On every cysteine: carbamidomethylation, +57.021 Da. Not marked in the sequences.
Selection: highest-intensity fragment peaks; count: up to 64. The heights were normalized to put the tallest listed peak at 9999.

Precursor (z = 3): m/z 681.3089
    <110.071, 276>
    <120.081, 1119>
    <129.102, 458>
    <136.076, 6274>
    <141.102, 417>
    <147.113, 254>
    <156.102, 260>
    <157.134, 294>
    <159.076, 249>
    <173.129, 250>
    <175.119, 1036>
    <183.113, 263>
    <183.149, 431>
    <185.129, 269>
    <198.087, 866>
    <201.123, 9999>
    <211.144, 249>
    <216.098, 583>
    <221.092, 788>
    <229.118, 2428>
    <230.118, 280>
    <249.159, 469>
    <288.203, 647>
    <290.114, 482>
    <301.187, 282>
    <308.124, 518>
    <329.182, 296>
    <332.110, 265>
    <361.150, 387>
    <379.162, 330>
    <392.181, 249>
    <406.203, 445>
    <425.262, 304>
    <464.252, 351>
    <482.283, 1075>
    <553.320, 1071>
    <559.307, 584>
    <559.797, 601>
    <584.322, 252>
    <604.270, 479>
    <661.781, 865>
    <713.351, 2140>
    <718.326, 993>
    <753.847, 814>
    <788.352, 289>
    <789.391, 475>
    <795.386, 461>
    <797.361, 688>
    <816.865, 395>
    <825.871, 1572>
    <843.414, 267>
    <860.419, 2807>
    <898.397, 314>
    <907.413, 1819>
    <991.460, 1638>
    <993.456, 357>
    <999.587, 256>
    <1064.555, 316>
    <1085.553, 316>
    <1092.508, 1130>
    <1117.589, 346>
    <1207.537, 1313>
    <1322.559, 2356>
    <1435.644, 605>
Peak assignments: y1 175.119, y2 288.203, y3 425.262, y4 482.283, y5 553.320, y6 713.351, y7 860.419, y8 991.460, y9 1092.508, y10 1207.537, y10++ 604.270, y11 1322.559, y11++ 661.781, y12 1435.644, y12++ 718.326, y13++ 753.847, y14++ 797.361, y15++ 825.871, b2 229.118, b3 392.181, y14-H2O++ 788.352, y15-H2O++ 816.865, y16-H2O++ 898.397, a2 201.123, internal-AL-CO 157.134, internal-SA 159.076, internal-AL 185.129, internal-GSA-H2O 198.087, internal-GSA 216.098, internal-YG 221.092, internal-YGS-H2O 290.114, internal-YGS 308.124, internal-GSAL 329.182, internal-DDT 332.110, internal-YGSA 379.162, H immonium 110.071, F immonium 120.081, Y immonium 136.076
Peptide: DIYGSALDDTMFCAGHLR
Est. probability: 99%
Modified residues: only the fixed ones; Explained intensity: 82%; Bond coverage: 16 of 17; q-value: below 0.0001; Observed mass: 2040.905 Da

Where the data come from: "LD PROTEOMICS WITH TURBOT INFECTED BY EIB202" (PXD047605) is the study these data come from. Taxon: Scophthalmus maximus. Conditions of this sample: material: liver lipid droplets; time: 48 hours post-injection; treatment: PBS injection (control). The protease here was trypsin. MS/MS on Q Exactive HF, fragmentation by HCD.